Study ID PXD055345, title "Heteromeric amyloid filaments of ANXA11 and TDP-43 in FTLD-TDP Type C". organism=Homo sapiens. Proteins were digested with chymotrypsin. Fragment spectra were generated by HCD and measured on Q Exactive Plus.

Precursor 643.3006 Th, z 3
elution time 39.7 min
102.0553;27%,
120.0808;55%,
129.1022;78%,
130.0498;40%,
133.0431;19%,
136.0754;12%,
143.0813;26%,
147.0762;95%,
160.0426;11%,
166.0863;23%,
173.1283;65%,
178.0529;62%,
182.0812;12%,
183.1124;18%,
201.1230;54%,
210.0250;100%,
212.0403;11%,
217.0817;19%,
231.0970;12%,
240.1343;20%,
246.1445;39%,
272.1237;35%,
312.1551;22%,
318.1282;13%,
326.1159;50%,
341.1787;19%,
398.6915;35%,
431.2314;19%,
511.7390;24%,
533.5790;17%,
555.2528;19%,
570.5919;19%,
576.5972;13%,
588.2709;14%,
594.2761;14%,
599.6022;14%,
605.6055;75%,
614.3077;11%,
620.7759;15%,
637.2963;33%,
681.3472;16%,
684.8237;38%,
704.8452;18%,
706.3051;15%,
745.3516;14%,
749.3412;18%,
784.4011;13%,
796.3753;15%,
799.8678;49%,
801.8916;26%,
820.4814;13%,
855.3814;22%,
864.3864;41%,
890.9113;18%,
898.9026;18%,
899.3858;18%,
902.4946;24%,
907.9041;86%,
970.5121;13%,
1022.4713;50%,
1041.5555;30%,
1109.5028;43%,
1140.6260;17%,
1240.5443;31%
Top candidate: LSETEKMSPEDRAKC[Carbamidomethyl]F (high)
Chemical formula: C80H130N22O29S2 | Theoretical neutral mass: 1926.8815 Da | Matched intensity: 58% | Bonds covered: 12 of 15 | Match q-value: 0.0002 | Source protein: Ubiquitin carboxyl-terminal hydrolase isozyme L1 (UCHL1, P09936) | Position in protein: 118-133 | Protein's organism: Homo sapiens | Precursor neutral mass: 1926.880 Da
Peak assignments:
102.0553;27% [immonium E],
120.0808;55% [immonium F],
129.1022;78% [?],
130.0498;40% [?],
133.0431;19% [immonium C(cam)],
136.0754;12% [?],
143.0813;26% [?],
147.0762;95% [?],
160.0426;11% [?],
166.0863;23% [y1],
173.1283;65% [a2],
178.0529;62% [?],
182.0812;12% [?],
183.1124;18% [b2-H2O],
201.1230;54% [b2],
210.0250;100% [?],
212.0403;11% [?],
217.0817;19% [int. SE],
231.0970;12% [int. ET],
240.1343;20% [?],
246.1445;39% [?],
272.1237;35% [?],
312.1551;22% [b3-H2O],
318.1282;13% [int. SET],
326.1159;50% [y2],
341.1787;19% [y5++],
398.6915;35% [y6++],
431.2314;19% [?],
511.7390;24% [y8++],
533.5790;17% [y13+++],
555.2528;19% [y9++],
570.5919;19% [?],
576.5972;13% [y14+++],
588.2709;14% [?],
594.2761;14% [?],
599.6022;14% [?],
605.6055;75% [y15+++],
614.3077;11% [?],
620.7759;15% [y10++],
637.2963;33% [parent-H2O+++],
681.3472;16% [y5],
684.8237;38% [y11++],
704.8452;18% [?],
706.3051;15% [?],
745.3516;14% [?],
749.3412;18% [y12++],
784.4011;13% [?],
796.3753;15% [y6],
799.8678;49% [y13++],
801.8916;26% [b14++],
820.4814;13% [?],
855.3814;22% [y14-H2O++],
864.3864;41% [y14++],
890.9113;18% [?],
898.9026;18% [y15-H2O++],
899.3858;18% [y15-NH3++],
902.4946;24% [?],
907.9041;86% [y15++],
970.5121;13% [?],
1022.4713;50% [y8],
1041.5555;30% [?],
1109.5028;43% [y9],
1140.6260;17% [?],
1240.5443;31% [y10]